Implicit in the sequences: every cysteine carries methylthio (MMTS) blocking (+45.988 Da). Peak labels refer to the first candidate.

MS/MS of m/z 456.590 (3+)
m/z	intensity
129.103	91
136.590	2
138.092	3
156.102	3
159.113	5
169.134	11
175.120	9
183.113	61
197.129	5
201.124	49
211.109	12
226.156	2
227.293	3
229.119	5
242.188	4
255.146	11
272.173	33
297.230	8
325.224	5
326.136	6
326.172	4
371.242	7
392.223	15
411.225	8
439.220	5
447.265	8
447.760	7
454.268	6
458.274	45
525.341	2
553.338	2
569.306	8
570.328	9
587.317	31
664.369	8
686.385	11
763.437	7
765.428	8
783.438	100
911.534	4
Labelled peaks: 783.438 [y7+] | 201.124 [a2+] | 458.274 [y4+] | 272.173 [y2+] | 587.317 [y5+] | 392.223 [y7++] | 211.109 [b2-H2O+] | 255.146 [y2-NH3+] | 686.385 [y6+] | 169.134 [int(PV-CO)] | 175.120 [y1+] | 570.328 [y10++] | 447.265 [y8-H2O++] | 765.428 [y7-H2O+] | 569.306 [y5-H2O+] | 664.369 [b6-H2O+] | 447.760 [y8-NH3++] | 371.242 [y3+] | 763.437 [b7-H2O+] | 326.136 [b3-H2O+] | 454.268 [int(DIKP)] | 229.119 [b2+] | 325.224 [int(KPV)] | 439.220 [b4-H2O+] | 197.129 [int(PV)] | 911.534 [y8+] | 326.172 [int(PVE)] | 242.188 [int(IK)] | 136.590 [y2++] | 226.156 [int(KP)]
Interpretation: EVDIKPVESVPR
Confidence: 99%
Runners-up: none close
Calculated monoisotopic mass: 1366.7456 Da
Protein match: Oil body-associated protein 1A (OBAP1A, Q9ZVY7)
Taxon: Arabidopsis thaliana

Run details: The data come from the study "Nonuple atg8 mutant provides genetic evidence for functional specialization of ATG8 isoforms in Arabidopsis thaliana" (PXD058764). The sample derives from Arabidopsis thaliana. Sample details: strain: Col-0; material: seedlings, 7-day-old; extract: streptavidin pull-down of biotinylated proteins, on-bead trypsin digest. Cleavage enzyme: trypsin. Fragmentation: HCD; instrument: Orbitrap Exploris 480.